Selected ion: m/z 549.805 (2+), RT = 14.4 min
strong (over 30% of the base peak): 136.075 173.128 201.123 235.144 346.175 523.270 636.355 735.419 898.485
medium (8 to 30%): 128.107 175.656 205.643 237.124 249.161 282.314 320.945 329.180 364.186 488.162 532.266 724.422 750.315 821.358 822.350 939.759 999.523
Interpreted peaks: 136.075 [Y immonium], 173.128 [a2], 201.123 [b2], 346.175 [b3-H2O], 364.186 [b3], 523.270 [y5], 636.355 [y6], 735.419 [y7], 898.485 [y8]
Top hit: VTYVISTSTK [near certain, 99%]
Elemental formula: C49H83N11O17
Theoretical neutral mass: 1097.5968 Da
Matched intensity: 59%
Cleavages seen: 4 of 9
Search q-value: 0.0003
Measured neutral mass: 1097.595 Da

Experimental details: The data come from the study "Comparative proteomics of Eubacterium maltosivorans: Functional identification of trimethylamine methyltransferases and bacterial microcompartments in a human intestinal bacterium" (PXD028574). Sample: Eubacterium maltosivorans. Experimental condition: material: cells; medium: basal medium with 2.5 g/L peptone and 2.5 g/L yeast extract; treatment: carnitine; dose: 20 mM; time: late exponential phase. The digestion used trypsin. Precursors were fragmented using HCD; instrument: Orbitrap Exploris 480.